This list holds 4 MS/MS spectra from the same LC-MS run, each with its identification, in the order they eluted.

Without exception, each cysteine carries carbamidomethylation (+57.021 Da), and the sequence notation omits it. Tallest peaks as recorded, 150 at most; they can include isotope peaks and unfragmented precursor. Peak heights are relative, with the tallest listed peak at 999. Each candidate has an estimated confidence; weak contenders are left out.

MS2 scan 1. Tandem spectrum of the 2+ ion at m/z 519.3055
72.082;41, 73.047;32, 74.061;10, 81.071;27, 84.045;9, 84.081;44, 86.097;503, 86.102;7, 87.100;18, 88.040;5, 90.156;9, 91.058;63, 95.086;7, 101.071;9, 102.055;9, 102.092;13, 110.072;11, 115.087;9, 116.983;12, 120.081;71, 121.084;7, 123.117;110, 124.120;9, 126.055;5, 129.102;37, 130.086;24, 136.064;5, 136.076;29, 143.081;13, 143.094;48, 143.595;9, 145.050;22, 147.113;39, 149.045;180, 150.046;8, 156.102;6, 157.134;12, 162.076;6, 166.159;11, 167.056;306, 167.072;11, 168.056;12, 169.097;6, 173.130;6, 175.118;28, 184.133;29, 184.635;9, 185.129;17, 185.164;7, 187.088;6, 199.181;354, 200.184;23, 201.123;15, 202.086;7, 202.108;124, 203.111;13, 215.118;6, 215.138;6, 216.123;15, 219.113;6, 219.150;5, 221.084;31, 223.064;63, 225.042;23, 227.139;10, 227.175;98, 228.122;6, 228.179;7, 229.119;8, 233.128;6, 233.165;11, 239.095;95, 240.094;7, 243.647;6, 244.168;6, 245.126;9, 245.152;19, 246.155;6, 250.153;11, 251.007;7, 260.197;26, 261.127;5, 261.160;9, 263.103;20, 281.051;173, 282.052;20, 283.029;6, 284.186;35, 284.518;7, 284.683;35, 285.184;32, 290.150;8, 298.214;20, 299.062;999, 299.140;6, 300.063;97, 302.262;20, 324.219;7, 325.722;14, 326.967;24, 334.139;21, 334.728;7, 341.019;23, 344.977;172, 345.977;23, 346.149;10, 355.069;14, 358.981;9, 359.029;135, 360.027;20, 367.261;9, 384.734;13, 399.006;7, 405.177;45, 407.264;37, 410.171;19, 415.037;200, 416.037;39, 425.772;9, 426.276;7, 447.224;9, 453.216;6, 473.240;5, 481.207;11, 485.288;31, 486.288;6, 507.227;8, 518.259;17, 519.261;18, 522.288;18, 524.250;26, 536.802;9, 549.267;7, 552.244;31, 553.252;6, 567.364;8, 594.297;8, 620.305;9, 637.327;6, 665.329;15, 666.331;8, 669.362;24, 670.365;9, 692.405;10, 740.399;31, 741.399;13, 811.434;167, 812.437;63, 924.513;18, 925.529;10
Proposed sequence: IIAAFDFLK [99%]
Share of listed intensity explained: 30%
Cleavages seen: 8 of 8
Observed mass: 1036.596 Da
Order not fixed by the main ion series: none
Fragment matches:
84.081: imm K-NH3
86.097: imm L/I
87.100: imm L/I isotope
88.040: imm D
120.081: imm F
121.084: imm F isotope
129.102: y(1)-H2O
130.086: y(1)-NH3
147.113: y(1)
199.181: a(2)
200.184: a(2) isotope
227.175: b(2)
228.179: b(2) isotope
260.197: y(2)
290.150: internal AAF
298.214: b(3)
334.139: internal AFD
405.177: internal AAFD
407.264: y(3)
410.171: internal FDF
481.207: internal AFDF
522.288: y(4)
669.362: y(5)
670.365: y(5) isotope
740.399: y(6)
741.399: y(6) isotope
811.434: y(7)
812.437: y(7) isotope
924.513: y(8)

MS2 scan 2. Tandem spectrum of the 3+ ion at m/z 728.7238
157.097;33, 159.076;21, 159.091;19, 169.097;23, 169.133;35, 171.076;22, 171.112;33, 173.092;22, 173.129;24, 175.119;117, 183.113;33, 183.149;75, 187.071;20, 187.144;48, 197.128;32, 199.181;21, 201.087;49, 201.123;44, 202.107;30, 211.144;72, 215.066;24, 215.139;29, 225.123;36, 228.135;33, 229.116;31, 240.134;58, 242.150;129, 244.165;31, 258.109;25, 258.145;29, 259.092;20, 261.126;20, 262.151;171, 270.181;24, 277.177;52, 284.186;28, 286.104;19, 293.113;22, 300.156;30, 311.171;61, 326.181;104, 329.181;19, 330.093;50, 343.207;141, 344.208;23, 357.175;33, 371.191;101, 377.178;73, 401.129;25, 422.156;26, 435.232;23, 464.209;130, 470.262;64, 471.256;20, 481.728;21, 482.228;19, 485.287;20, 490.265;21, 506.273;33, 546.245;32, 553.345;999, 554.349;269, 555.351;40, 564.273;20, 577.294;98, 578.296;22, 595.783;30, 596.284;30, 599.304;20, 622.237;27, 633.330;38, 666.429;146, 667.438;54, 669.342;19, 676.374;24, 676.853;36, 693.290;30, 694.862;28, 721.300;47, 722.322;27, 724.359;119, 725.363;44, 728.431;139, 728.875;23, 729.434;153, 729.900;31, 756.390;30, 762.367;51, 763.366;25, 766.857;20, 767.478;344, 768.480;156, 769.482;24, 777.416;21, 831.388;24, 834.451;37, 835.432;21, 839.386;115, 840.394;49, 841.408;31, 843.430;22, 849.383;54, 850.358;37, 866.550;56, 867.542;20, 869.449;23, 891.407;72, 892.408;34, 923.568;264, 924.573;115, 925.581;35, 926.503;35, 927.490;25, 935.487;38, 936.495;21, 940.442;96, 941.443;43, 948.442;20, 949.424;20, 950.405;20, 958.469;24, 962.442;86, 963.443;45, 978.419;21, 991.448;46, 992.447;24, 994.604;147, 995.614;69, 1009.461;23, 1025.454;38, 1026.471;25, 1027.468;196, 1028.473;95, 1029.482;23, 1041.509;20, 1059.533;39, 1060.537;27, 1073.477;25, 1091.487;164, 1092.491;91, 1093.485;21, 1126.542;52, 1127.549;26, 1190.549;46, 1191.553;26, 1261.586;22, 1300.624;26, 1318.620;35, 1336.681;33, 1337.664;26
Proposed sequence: LQEVYEEAEVAGVTIPIPAR [99%]
Share of listed intensity explained: 59%
Cleavages seen: 16 of 19
Observed mass: 2183.150 Da
Order not fixed by the main ion series: L1-Q2, P16-I17, P18-A19
Fragment matches:
169.097: internal PA
171.112: internal VA
173.092: internal EA-CO
173.129: internal VT-CO
175.119: y(1)
183.113: internal VT-H2O
183.149: internal IP-CO
187.144: internal TI-CO
197.128: internal TI-H2O
201.087: internal EA
201.123: internal VT
211.144: internal IP
215.139: internal TI
225.123: b(2)-NH3
228.135: internal VAG
229.116: internal EV
240.134: internal GVT-H2O
242.150: b(2)
258.109: internal QE
258.145: internal GVT
259.092: internal EE
277.177: y(5)²⁺
293.113: internal YE
300.156: internal AEV
326.181: y(3)-NH3
329.181: internal AGVT
343.207: y(3)
344.208: y(3) isotope
357.175: internal QEV
371.191: b(3)
422.156: internal YEE
470.262: b(4)
553.345: y(5)
554.349: y(5) isotope
555.351: y(5) 2nd isotope
633.330: b(5)
666.429: y(6)
667.438: y(6) isotope
762.367: b(6)
763.366: b(6) isotope
767.478: y(7)
768.480: y(7) isotope
769.482: y(7) 2nd isotope
866.550: y(8)
891.407: b(7)
892.408: b(7) isotope
923.568: y(9)
924.573: y(9) isotope
925.581: y(9) 2nd isotope
962.442: b(8)
963.443: b(8) isotope
994.604: y(10)
995.614: y(10) isotope
1073.477: b(9)-H2O
1091.487: b(9)
1092.491: b(9) isotope
1093.485: b(9) 2nd isotope
1190.549: b(10)
1191.553: b(10) isotope
1261.586: b(11)
1300.624: b(12)-H2O
1318.620: b(12)
Likely interfering peptide: GVIGYTEEPLVSTDFISDSR, charge 3, m/z 729.03; its peaks: b(2) 157.097, y(2) 262.151, b(3) 270.181, y(3) 377.178, y(4) 464.209, b(5) 490.265, y(5) 577.294, y(6) 724.359, y(7) 839.386, y(8) 940.442, y(9) 1027.468, b(10) 1059.533, y(10) 1126.542, y(12) 1336.681

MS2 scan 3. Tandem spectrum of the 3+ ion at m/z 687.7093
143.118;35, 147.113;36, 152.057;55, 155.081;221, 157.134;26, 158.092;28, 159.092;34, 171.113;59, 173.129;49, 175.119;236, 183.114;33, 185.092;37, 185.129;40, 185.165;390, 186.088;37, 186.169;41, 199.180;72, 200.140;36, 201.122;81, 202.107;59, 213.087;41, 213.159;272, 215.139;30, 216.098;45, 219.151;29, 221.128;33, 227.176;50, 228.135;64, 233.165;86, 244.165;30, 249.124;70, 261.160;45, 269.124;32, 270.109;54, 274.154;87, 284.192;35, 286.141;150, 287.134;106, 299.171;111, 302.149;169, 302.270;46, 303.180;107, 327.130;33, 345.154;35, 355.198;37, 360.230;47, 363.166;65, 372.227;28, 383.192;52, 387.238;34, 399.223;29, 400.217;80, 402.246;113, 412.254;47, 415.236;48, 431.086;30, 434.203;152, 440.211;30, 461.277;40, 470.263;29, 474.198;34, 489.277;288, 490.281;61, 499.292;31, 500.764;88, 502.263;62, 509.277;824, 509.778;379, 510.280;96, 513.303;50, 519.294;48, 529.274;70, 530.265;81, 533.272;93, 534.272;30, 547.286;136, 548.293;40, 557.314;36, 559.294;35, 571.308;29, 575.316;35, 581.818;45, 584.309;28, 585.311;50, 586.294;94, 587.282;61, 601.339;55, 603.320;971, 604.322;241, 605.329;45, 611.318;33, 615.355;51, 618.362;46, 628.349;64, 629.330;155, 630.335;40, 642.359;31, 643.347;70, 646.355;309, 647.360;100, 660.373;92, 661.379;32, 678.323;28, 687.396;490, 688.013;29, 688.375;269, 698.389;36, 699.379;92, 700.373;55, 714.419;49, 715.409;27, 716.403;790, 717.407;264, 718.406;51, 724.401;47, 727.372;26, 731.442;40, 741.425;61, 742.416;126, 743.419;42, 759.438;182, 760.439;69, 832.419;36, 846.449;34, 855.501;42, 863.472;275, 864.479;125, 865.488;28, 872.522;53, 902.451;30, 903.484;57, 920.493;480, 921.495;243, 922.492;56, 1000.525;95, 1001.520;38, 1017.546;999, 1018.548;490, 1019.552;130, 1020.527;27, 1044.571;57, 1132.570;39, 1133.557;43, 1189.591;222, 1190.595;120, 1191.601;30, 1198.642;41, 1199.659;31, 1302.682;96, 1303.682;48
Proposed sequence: IVFTNALLGDPGFLNSVQR [99%]
Share of listed intensity explained: 80%
Cleavages seen: 17 of 18
Observed mass: 2060.106 Da
Order not fixed by the main ion series: I1-V2
Fragment matches:
143.118: internal LG-CO
155.081: internal PG
157.134: internal AL-CO
158.092: y(1)-NH3
171.113: internal LG
175.119: y(1)
185.092: internal DP-CO
185.129: internal AL
185.165: a(2)
186.088: internal NA
186.169: a(2) isotope
199.180: internal LL-CO
200.140: internal LN-CO
213.087: internal DP
213.159: b(2)
216.098: internal TN
221.128: internal FT-CO
227.176: internal LL
228.135: internal LN
233.165: internal FL-CO
249.124: internal FT
261.160: internal FL
269.124: internal TNA-H2O
270.109: internal GDP
286.141: internal LGD
287.134: internal TNA
299.171: internal NAL
302.149: internal PGF
303.180: y(2)
327.130: internal GDPG
345.154: internal FTN-H2O
360.230: b(3)
363.166: internal FTN
383.192: internal LGDP
399.223: internal LLGD
400.217: internal TNAL
402.246: y(3)
412.254: internal NALL
415.236: internal PGFL
434.203: internal FTNA
461.277: b(4)
489.277: y(4)
490.281: y(4) isotope
500.764: y(9)-NH3²⁺
509.277: y(9)²⁺
509.778: y(9)²⁺ isotope
510.280: y(9)²⁺ 2nd isotope
529.274: internal PGFLN
575.316: b(5)
585.311: y(5)-H2O
586.294: y(5)-NH3
603.320: y(5)
604.322: y(5) isotope
605.329: y(5) 2nd isotope
618.362: a(6)
628.349: b(6)-H2O
629.330: b(6)-NH3
630.335: b(6)-NH3 isotope
646.355: b(6)
647.360: b(6) isotope
698.389: y(6)-H2O
699.379: y(6)-NH3
716.403: y(6)
717.407: y(6) isotope
718.406: y(6) 2nd isotope
731.442: a(7)
741.425: b(7)-H2O
742.416: b(7)-NH3
743.419: b(7)-NH3 isotope
759.438: b(7)
760.439: b(7) isotope
846.449: y(7)-NH3
855.501: b(8)-NH3
863.472: y(7)
864.479: y(7) isotope
865.488: y(7) 2nd isotope
872.522: b(8)
920.493: y(8)
921.495: y(8) isotope
922.492: y(8) 2nd isotope
1000.525: y(9)-NH3
1001.520: y(9)-NH3 isotope
1017.546: y(9)
1018.548: y(9) isotope
1019.552: y(9) 2nd isotope
1044.571: b(10)
1132.570: y(10)
1189.591: y(11)
1190.595: y(11) isotope
1191.601: y(11) 2nd isotope
1198.642: b(12)
1302.682: y(12)
1303.682: y(12) isotope

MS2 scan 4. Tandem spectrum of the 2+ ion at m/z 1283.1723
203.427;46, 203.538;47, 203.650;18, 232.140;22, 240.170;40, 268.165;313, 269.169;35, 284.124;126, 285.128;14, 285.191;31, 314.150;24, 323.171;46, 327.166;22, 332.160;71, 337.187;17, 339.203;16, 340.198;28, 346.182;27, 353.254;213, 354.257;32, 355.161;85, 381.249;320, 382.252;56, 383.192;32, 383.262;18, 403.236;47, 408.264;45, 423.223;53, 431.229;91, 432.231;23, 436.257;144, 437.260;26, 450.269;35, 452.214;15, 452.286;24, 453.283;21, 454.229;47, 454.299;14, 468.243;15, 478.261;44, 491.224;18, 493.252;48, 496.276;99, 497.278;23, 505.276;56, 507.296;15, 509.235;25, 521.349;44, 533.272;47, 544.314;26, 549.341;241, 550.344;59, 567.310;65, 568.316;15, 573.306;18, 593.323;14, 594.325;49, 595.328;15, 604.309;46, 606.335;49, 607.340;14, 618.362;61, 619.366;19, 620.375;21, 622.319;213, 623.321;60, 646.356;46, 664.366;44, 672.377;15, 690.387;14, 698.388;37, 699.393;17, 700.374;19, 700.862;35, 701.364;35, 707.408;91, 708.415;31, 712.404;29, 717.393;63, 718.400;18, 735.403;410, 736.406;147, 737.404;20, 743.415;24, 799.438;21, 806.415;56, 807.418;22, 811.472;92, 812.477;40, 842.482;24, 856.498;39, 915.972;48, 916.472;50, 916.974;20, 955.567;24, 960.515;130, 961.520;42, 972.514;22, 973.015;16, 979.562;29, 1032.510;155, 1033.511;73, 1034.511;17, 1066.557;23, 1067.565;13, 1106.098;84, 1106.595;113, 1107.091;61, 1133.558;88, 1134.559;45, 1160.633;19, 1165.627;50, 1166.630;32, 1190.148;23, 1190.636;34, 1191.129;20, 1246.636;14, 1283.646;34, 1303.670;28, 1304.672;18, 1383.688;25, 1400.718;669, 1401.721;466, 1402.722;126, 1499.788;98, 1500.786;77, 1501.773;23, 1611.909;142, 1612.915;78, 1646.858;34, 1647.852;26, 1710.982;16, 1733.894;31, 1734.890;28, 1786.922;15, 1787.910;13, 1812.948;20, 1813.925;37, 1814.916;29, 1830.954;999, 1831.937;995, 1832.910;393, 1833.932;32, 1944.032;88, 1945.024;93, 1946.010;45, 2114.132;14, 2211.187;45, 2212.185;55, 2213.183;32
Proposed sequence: DAPAPGLIPSFVPGLTPEAEIFNGR [99%]
Share of listed intensity explained: 65%
Cleavages seen: 21 of 24
Observed mass: 2564.330 Da
Order not fixed by the main ion series: D1-A2, P17-E18, G24-R25
Fragment matches:
232.140: y(2)
268.165: internal PGL
269.169: internal PGL isotope
284.124: b(3)
285.128: b(3) isotope
314.150: internal PSF-H2O
323.171: internal PAPG
327.166: a(4)
332.160: internal PSF
337.187: internal APAP
339.203: internal APGL
346.182: y(3)
355.161: b(4)
381.249: internal PGLI
382.252: internal PGLI isotope
431.229: internal PSFV
432.231: internal PSFV isotope
436.257: internal PAPGL
437.260: internal PAPGL isotope
452.214: b(5)
491.224: b(6)-H2O
493.252: y(4)
509.235: b(6)
549.341: internal PAPGLI
550.344: internal PAPGLI isotope
594.325: a(7)
595.328: a(7) isotope
604.309: b(7)-H2O
606.335: y(5)
607.340: y(5) isotope
622.319: b(7)
623.321: b(7) isotope
700.862: y(13)²⁺
701.364: y(13)²⁺ isotope
707.408: a(8)
708.415: a(8) isotope
717.393: b(8)-H2O
718.400: b(8)-H2O isotope
735.403: b(8)
736.406: b(8) isotope
737.404: b(8) 2nd isotope
806.415: y(7)
807.418: y(7) isotope
915.972: y(17)²⁺
916.472: y(17)²⁺ isotope
916.974: y(17)²⁺ 2nd isotope
972.514: y(18)²⁺
973.015: y(18)²⁺ isotope
1032.510: y(9)
1033.511: y(9) isotope
1034.511: y(9) 2nd isotope
1066.557: b(11)
1067.565: b(11) isotope
1106.098: y(21)²⁺
1106.595: y(21)²⁺ isotope
1107.091: y(21)²⁺ 2nd isotope
1133.558: y(10)
1134.559: y(10) isotope
1165.627: b(12)
1166.630: b(12) isotope
1190.148: y(23)²⁺
1246.636: y(11)
1303.670: y(12)
1304.672: y(12) isotope
1383.688: y(13)-NH3
1400.718: y(13)
1401.721: y(13) isotope
1402.722: y(13) 2nd isotope
1499.788: y(14)
1500.786: y(14) isotope
1646.858: y(15)
1647.852: y(15) isotope
1733.894: y(16)
1734.890: y(16) isotope
1812.948: b(19)-H2O
1813.925: y(17)-NH3
1814.916: y(17)-NH3 isotope
1830.954: b(19)
1944.032: y(18)
1945.024: y(18) isotope
2114.132: y(20)
2211.187: y(21)
2212.185: y(21) isotope
2213.183: y(21) 2nd isotope
Likely interfering peptide: LLGVLAM(ox)AAVPAGLITVPFIENVNK, charge 2, m/z 1283.74; its peaks: b(9) 856.498, b(10) 955.567, y(8) 960.515, y(10) 1160.633, y(15) 1611.909, y(16) 1710.982

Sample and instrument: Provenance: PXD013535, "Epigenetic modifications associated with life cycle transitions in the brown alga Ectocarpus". Source species: Ectocarpus siliculosus. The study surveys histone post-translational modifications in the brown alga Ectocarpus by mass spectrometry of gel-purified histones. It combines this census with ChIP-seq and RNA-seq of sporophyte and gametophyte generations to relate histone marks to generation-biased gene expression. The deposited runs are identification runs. Sample conditions: strain: Ec32; material: histones from isolated nuclei; extract: acid-extracted histones, SDS-PAGE gel band, protease digest. Cleaved with trypsin. The instrument was Q Exactive HF-X, and the fragmentation method was HCD.